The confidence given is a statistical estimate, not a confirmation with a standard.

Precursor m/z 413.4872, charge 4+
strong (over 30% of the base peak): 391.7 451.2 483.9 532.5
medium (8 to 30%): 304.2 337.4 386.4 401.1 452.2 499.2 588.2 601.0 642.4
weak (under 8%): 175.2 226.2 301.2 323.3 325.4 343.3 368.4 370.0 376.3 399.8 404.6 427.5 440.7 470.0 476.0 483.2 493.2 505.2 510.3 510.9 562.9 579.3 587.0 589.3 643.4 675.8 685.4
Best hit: [+229.1629]-ALIDRPAPHFER
Confidence in the match: 0.99
Chemical formula: C72[13C]4H120N21[15N]O19
Error: -0.5 ppm
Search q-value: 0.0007
Protein: Protein 4.1 (EPB41, P11171)
Annotated peaks: 175.2 y1, 226.2 y3 2+, 301.2 b1, 304.2 y2, 337.4 y8 3+, 386.4 a2, 399.8 b5 2+, 401.1 b9 3+, 451.2 y3, 452.2 y3 13C, 483.9 b7 2+, 505.2 y8 2+, 532.5 b8 2+, 562.9 y9 2+, 588.2 y4, 589.3 y4 13C, 601.0 b9 2+, 642.4 b4, 643.4 b4 13C, 675.8 y11 2+, 685.4 y5

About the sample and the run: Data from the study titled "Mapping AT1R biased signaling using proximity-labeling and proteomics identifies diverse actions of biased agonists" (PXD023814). The analysed material came from Homo sapiens. Sample details: material: cells (streptavidin-enriched proximity-labeled proteins); genotype: doxycycline-inducible AT1R-APEX overexpression; extract: biotin-streptavidin enrichment; method: TMT multiplexed labeling, Orbitrap. Peptides were generated by digestion with trypsin. MS2 fragmentation method: CID. The fragment scans are low resolution (about ±0.5 m/z).